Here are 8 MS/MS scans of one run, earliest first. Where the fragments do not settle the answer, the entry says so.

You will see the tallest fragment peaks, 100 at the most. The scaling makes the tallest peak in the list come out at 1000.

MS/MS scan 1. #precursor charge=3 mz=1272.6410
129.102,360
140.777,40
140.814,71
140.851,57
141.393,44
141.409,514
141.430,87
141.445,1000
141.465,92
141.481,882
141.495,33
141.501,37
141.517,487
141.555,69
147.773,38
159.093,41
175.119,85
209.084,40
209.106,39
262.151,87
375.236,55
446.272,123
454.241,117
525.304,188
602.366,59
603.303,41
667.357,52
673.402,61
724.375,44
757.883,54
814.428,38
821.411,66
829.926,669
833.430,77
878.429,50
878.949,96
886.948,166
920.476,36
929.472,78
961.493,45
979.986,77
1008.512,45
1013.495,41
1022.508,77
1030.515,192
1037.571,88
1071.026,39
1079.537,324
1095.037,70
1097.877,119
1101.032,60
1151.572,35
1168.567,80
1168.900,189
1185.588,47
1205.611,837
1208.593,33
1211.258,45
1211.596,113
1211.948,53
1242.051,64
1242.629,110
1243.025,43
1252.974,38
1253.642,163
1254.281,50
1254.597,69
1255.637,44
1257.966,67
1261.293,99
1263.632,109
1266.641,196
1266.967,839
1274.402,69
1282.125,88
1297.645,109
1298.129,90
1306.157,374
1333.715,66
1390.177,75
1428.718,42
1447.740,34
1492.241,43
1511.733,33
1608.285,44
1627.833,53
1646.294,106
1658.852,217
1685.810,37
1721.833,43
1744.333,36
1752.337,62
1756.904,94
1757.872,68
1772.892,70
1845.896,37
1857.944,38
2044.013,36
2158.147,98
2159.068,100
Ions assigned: 175.119 is y1, 262.151 is y2, 375.236 is y3, 446.272 is y4, 602.366 is y6, 673.402 is y7, 833.430 is y8, 961.493 is y9, 1205.611 is y11, 603.303 is y11 2+, 1333.715 is y12, 667.357 is y12 2+, 1447.740 is y13, 724.375 is y13 2+, 1658.852 is y15, 829.926 is y15 2+, 1772.892 is y16, 886.948 is y16 2+, 979.986 is y17 2+, 1030.515 is y18 2+, 1095.037 is y19 2+, 1151.572 is y20 2+, 1282.125 is y23 2+, 1390.177 is y25 2+, 1646.294 is y29 2+, 1752.337 is y31 2+, 1168.567 is y31 3+, 1211.258 is y32 3+, 525.304 is b5, 1037.571 is b9, 1253.642 is b11, 757.883 is b14 2+, 1627.833 is b15, 814.428 is b15 2+, 1756.904 is b16, 878.949 is b16 2+, 1857.944 is b17, 929.472 is b17 2+, 2044.013 is b18, 1022.508 is b18 2+, 1079.537 is b19 2+, 1306.157 is b23 2+, 1492.241 is b26 2+, 1685.810 is b30 2+, 821.411 is y15-NH3 2+, 878.429 is y16-NH3 2+, 920.476 is b17-H2O 2+, 1013.495 is b18-H2O 2+, 1071.026 is b19-NH3 2+, 1297.645 is b23-NH3 2+, 1266.641 is p-H2O 3+, 1266.967 is p-NH3 3+, 454.241 is internal-PNNK, 159.093 is Imm-W, 1168.900 is y31 3+ iso1, 1211.596 is y32 3+ iso1
Possible identities:
1) ALKPDNRIESEGGFIETWNPNNKPFQC[+57.0215]AGVALSR - 99%
PTMs: carbamidomethylation on C27
Chemical formula: C167H259N49O52S
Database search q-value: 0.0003
Precursor neutral mass: 3814.901 Da
Order not shown by the fragments: A1-L2, P4-D5, N6-E9, S10-E11, G12-F14, P20-N21, P24-F25, G29-V30

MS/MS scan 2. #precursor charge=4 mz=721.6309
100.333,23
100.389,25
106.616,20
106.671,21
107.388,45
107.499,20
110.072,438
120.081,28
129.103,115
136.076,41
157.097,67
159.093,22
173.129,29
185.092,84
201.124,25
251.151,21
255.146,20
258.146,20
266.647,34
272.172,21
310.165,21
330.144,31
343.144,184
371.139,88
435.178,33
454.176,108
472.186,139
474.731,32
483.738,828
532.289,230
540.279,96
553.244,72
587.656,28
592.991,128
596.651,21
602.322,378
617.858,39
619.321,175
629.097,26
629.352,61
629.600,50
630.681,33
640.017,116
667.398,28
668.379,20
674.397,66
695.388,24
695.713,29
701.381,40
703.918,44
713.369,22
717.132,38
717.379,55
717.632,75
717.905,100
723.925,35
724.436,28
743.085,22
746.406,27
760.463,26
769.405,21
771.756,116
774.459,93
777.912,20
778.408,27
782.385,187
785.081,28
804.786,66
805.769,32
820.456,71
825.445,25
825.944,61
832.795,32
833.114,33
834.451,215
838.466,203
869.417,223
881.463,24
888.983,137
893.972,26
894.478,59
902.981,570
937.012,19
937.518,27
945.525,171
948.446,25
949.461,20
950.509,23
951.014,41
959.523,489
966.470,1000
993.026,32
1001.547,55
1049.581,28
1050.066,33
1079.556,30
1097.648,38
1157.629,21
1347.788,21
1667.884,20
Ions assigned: 272.172 is y2, 532.289 is y4, 266.647 is y4 2+, 619.321 is y5, 310.165 is y5 2+, 782.385 is y6, 869.417 is y7, 966.470 is y8, 483.738 is y8 2+, 1079.556 is y9, 540.279 is y9 2+, 993.026 is y17 2+, 771.756 is y20 3+, 804.786 is y21 3+, 838.466 is y22 3+, 371.139 is b4, 472.186 is b5, 777.912 is b15 2+, 1667.884 is b16, 834.451 is b16 2+, 902.981 is b17 2+, 602.322 is b17 3+, 959.523 is b18 2+, 640.017 is b18 3+, 701.381 is b20 3+, 255.146 is y2-NH3, 474.731 is y8-H2O 2+, 454.176 is b5-H2O, 553.244 is b6-H2O, 881.463 is b9-H2O, 825.445 is b16-H2O 2+, 825.944 is b16-NH3 2+, 893.972 is b17-H2O 2+, 950.509 is b18-H2O 2+, 951.014 is b18-NH3 2+, 343.144 is a4, 717.132 is p-H2O 4+, 717.379 is p-NH3 4+, 129.103 is internal-GV-CO, 157.097 is internal-GV, 173.129 is internal-VT-CO, 185.092 is internal-PS, 201.124 is internal-VT, 251.151 is internal-LH, 258.146 is internal-GVT, 110.072 is Imm-H, 136.076 is Imm-Y, 717.632 is p-NH3 4+ iso1, 778.408 is b15 2+ iso1
Possible identities:
1) C[+39.9949]AGVTVSKLTLNRNGLHLPSYSPYPR - 70%
Precursor neutral mass: 2882.494 Da

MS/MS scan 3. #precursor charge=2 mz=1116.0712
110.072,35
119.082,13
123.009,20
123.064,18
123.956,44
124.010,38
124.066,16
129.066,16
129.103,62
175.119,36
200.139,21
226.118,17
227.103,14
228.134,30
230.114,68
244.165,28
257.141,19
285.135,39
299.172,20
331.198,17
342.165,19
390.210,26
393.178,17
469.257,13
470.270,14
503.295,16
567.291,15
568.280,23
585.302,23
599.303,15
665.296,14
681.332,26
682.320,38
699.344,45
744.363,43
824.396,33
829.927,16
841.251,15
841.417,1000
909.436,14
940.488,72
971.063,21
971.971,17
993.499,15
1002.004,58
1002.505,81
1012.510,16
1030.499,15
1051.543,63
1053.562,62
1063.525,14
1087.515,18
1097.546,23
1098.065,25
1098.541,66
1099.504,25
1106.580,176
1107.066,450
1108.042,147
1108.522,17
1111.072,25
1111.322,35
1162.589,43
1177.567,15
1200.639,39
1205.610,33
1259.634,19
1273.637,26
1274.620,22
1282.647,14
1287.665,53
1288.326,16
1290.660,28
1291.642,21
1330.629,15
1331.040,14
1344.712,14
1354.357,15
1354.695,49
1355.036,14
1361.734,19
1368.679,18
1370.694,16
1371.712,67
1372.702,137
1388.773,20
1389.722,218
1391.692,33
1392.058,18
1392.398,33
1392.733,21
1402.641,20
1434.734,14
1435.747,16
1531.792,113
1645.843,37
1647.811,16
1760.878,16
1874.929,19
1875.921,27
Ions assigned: 175.119 is y1, 390.210 is y3, 744.363 is y6, 841.417 is y7, 940.488 is y8, 1053.562 is y9, 1200.639 is y10, 1287.665 is y11, 1434.734 is y12, 1531.792 is y13, 1645.843 is y14, 1760.878 is y15, 1874.929 is y16, 1002.004 is y17 2+, 1051.543 is y18 2+, 228.134 is b2, 470.270 is b4, 585.302 is b5, 699.344 is b6, 1030.499 is b9, 1177.567 is b10, 1290.660 is b11, 1389.722 is b12, 824.396 is y7-NH3, 993.499 is y17-NH3 2+, 567.291 is b5-H2O, 568.280 is b5-NH3, 681.332 is b6-H2O, 682.320 is b6-NH3, 1273.637 is b11-NH3, 1371.712 is b12-H2O, 1372.702 is b12-NH3, 200.139 is a2, 1002.505 is a9, 1107.066 is p-NH3 2+, 226.118 is internal-PQ, 1435.747 is y12 iso1, 1875.921 is y16 iso1
Possible identities:
1) QVKNN[+0.9840]NPFSFLVPPQESQR as its M+1 isotope - 85%
PTMs: deamidation on N5
Chemical formula: C99H152N28O31
Precursor neutral mass: 2230.128 Da (M+1 peak)
Order not shown by the fragments: P14-E16, S17-Q18

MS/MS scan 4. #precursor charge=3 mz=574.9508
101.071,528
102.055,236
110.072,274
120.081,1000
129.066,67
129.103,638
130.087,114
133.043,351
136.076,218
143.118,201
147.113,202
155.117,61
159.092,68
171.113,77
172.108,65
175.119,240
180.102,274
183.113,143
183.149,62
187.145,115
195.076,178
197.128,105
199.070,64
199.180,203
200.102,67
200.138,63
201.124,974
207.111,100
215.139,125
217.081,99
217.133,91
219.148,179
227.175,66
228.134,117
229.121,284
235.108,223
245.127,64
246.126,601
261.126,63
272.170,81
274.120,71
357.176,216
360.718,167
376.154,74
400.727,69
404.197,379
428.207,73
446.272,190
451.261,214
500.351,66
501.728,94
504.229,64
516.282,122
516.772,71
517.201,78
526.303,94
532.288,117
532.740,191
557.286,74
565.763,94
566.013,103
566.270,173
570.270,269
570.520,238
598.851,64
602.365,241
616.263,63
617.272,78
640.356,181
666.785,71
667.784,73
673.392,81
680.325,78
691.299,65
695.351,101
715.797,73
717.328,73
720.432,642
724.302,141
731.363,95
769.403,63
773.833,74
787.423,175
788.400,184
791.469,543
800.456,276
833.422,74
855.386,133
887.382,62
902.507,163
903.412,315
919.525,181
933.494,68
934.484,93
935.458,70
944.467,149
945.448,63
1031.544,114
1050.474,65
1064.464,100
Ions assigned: 175.119 is y1, 526.303 is y4, 640.356 is y5, 787.423 is y6, 934.484 is y7, 1031.544 is y8, 516.282 is y8 2+, 731.363 is y12 2+, 261.126 is b2, 376.154 is b3, 691.299 is b6, 769.403 is y6-H2O, 197.128 is b2-CH4SO, 1064.464 is b9-H2O, 110.072 is Imm-H, 120.081 is Imm-F
Possible identities:
1) LM[+15.9949]DLDSPFFNTLHR as its M+1 isotope - 90%
PTMs: oxidation on M2
Chemical formula: C77H116N20O23S
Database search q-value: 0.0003
Precursor neutral mass: 1721.831 Da (M+1 peak)
Order not shown by the fragments: L1-M2, L4-S6, T11-H13

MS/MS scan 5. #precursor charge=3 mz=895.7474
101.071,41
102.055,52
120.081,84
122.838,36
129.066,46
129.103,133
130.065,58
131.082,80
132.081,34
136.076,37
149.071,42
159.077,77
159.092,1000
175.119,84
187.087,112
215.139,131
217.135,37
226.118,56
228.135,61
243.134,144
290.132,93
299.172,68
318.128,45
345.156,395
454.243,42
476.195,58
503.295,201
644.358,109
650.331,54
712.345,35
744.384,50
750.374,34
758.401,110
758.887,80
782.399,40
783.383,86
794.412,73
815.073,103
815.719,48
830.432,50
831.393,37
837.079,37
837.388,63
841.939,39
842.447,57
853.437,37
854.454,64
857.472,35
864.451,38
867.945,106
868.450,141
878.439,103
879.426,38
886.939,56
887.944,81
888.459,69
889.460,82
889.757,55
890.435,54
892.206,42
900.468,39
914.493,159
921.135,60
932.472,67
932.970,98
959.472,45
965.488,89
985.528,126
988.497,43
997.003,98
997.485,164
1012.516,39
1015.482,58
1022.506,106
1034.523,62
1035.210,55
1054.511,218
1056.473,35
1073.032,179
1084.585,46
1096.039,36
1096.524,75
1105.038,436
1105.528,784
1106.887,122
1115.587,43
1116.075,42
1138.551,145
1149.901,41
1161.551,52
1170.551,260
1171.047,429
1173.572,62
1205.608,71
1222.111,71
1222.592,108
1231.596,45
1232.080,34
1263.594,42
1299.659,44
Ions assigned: 175.119 is y1, 644.358 is y5, 758.401 is y6, 857.472 is y7, 914.493 is y8, 985.528 is y9, 1084.585 is y10, 758.887 is y13 2+, 794.412 is y14 2+, 867.945 is y15 2+, 932.472 is y16 2+, 997.003 is y17 2+, 1054.511 is y18 2+, 1105.038 is y19 2+, 1170.551 is y20 2+, 1263.594 is y21 2+, 159.077 is b2, 345.156 is b3, 476.195 is b4, 750.374 is y13-NH3 2+, 900.468 is y16-CH4SO 2+, 1022.506 is y18-CH4SO 2+, 1073.032 is y19-CH4SO 2+, 1096.524 is y19-NH3 2+, 1138.551 is y20-CH4SO 2+, 1161.551 is y20-H2O 2+, 1231.596 is y21-CH4SO 2+, 131.082 is a2, 228.135 is internal-VAG, 102.055 is Imm-E, 120.081 is Imm-F, 159.092 is Imm-W, 868.450 is y15 2+ iso1, 932.970 is y16 2+ iso1, 1171.047 is y20 2+ iso1
Possible identities:
1) SAWMTDEEFAREM[+15.9949]VAGVNPC[+57.0215]VIR as its M+1 isotope - 99%
PTMs: oxidation on M13 and carbamidomethylation on C20
Chemical formula: C114H178N32O37S3
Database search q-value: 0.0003
Precursor neutral mass: 2684.220 Da (M+1 peak)
Order not shown by the fragments: S1-A2, R11-M13, P19-I22

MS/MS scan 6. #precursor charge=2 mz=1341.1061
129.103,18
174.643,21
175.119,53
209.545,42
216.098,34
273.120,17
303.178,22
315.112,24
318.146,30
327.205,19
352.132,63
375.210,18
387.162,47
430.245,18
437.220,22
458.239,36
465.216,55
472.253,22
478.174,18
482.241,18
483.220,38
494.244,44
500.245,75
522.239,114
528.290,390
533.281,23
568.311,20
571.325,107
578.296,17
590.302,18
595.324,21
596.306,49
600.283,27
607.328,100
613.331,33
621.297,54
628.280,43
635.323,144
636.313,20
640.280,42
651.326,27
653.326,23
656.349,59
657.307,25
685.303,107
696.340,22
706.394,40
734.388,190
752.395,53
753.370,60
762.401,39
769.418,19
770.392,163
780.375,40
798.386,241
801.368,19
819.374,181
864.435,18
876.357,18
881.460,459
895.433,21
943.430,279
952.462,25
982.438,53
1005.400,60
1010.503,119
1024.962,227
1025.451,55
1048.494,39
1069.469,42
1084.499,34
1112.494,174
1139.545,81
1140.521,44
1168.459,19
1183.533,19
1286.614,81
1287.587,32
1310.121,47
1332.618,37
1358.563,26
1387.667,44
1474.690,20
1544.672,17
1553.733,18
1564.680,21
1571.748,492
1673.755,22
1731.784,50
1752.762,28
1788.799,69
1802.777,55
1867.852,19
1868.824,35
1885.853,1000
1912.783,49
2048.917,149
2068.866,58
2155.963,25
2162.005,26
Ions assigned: 819.374 is y7, 982.438 is y8, 1069.469 is y9, 1140.521 is y10, 1287.587 is y11, 1564.680 is y13, 1752.762 is y15, 1912.783 is y16, 2068.866 is y18, 216.098 is b2, 273.120 is b3, 387.162 is b4, 500.245 is b5, 613.331 is b6, 769.418 is b8, 801.368 is y7-H2O, 482.241 is b5-H2O, 483.220 is b5-NH3, 595.324 is b6-H2O, 596.306 is b6-NH3, 653.326 is b7-NH3, 752.395 is b8-NH3, 472.253 is a5
Possible identities:
1) NTGNLLGVC[+57.0215]GMNYFASYPTKEESE - 90%
PTMs: carbamidomethylation on C9
Chemical formula: C115H173N29O41S2
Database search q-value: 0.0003
Precursor neutral mass: 2680.198 Da
Order not shown by the fragments: N1-T2, G7-V8, G10-M11, N12-Y13, P18-E24

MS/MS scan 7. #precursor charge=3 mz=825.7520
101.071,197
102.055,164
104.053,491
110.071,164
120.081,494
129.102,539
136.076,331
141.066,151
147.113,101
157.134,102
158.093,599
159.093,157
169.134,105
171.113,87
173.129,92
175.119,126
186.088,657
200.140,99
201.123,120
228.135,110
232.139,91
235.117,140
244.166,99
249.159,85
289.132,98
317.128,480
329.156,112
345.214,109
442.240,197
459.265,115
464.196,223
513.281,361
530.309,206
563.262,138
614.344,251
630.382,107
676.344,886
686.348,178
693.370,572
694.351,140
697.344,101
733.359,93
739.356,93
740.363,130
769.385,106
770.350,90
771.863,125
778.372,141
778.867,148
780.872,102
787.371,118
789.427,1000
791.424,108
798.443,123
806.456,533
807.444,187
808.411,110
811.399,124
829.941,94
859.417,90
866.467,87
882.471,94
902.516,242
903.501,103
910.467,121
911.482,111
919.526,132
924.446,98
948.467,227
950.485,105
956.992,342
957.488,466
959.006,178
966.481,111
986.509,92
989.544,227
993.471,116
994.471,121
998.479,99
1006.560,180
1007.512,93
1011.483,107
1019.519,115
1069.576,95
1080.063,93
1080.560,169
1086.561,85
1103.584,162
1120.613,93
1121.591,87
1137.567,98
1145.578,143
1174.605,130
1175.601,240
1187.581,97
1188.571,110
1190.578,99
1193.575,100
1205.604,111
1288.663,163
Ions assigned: 175.119 is y1, 232.139 is y2, 329.156 is y3, 442.240 is y4, 513.281 is y5, 676.344 is y6, 789.427 is y7, 902.516 is y8, 989.544 is y9, 1103.584 is y10, 1174.605 is y11, 1288.663 is y12, 956.992 is y17 2+, 1080.063 is y19 2+, 1145.578 is y20 2+, 186.088 is b2, 317.128 is b3, 464.196 is b4, 563.262 is b5, 1187.581 is b10, 787.371 is b14 2+, 1086.561 is y10-NH3, 948.467 is y17-NH3 2+, 778.372 is b14-H2O 2+, 158.093 is a2, 289.132 is a3, 173.129 is internal-SI-CO, 200.140 is internal-NL-CO, 201.123 is internal-SI, 228.135 is internal-NL, 235.117 is internal-PH, 739.356 is internal-PHYNLN, 104.053 is Imm-M, 110.071 is Imm-H, 120.081 is Imm-F, 136.076 is Imm-Y, 778.867 is b14-H2O 2+ iso1, 957.488 is y17 2+ iso1, 1080.560 is y19 2+ iso1
Possible identities:
1) NAMFVPHYNLNANSIIYALN[-17.0265]GR - 65%
2) NAMFVPHYNLNAN[-17.0265]SIIYALNGR - 5%
Precursor neutral mass: 2474.234 Da

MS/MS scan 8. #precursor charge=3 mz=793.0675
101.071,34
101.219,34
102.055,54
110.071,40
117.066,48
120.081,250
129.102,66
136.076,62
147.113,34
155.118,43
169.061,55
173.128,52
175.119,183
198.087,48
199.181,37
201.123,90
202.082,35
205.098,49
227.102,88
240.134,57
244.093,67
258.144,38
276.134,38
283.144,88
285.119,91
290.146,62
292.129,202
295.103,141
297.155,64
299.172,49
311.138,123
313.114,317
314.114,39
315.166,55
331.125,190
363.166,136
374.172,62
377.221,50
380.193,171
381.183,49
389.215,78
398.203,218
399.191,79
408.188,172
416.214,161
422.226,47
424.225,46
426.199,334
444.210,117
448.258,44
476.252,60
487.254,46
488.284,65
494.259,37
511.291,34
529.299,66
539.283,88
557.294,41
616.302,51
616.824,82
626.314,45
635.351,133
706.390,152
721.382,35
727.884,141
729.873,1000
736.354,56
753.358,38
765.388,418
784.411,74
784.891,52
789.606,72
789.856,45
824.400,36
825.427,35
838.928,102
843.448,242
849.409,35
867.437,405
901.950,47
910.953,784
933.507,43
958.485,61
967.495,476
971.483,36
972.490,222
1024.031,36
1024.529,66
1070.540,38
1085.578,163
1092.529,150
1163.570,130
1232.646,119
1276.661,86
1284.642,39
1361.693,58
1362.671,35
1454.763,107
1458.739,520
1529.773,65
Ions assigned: 175.119 is y1, 290.146 is y2, 389.215 is y3, 488.284 is y4, 635.351 is y5, 706.390 is y6, 843.448 is y7, 422.226 is y7 2+, 972.490 is y8, 1085.578 is y9, 1232.646 is y10, 616.824 is y10 2+, 1361.693 is y11, 1458.739 is y12, 729.873 is y12 2+, 1529.773 is y13, 765.388 is y13 2+, 838.928 is y14 2+, 867.437 is y15 2+, 910.953 is y16 2+, 967.495 is y17 2+, 1024.031 is y18 2+, 244.093 is b3, 331.125 is b4, 444.210 is b5, 557.294 is b6, 901.950 is y16-H2O 2+, 958.485 is y17-H2O 2+, 169.061 is b2-H2O, 313.114 is b4-H2O, 426.199 is b5-H2O, 539.283 is b6-H2O, 626.314 is b7-H2O, 102.055 is a1, 416.214 is a5, 529.299 is a6, 173.128 is internal-SI-CO, 201.123 is internal-SI, 202.082 is internal-GGS, 205.098 is internal-GF, 227.102 is internal-PE, 240.134 is internal-GSI-H2O, 258.144 is internal-GSI, 276.134 is internal-GFA, 292.129 is internal-SGF, 315.166 is internal-GGSI, 363.166 is internal-SGFA, 374.172 is internal-PEF, 380.193 is internal-LEH, 487.254 is internal-PEFL, 616.302 is internal-PEFLE, 753.358 is internal-PEFLEH, 110.071 is Imm-H, 120.081 is Imm-F, 1024.529 is y18 2+ iso1
Possible identities:
1) EGGSILSGFAPEFLEHAFVVDR - 99%
PTMs: none
Chemical formula: C109H161N27O33
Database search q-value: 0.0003
Precursor neutral mass: 2376.181 Da
Order not shown by the fragments: E1-G3

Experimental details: Experimental condition: material: tempeh; extract: SDS lysate, S-Trap tryptic peptides. Enzymatic digestion was performed using trypsin. How were the spectra acquired? On Orbitrap Exploris 480, using HCD.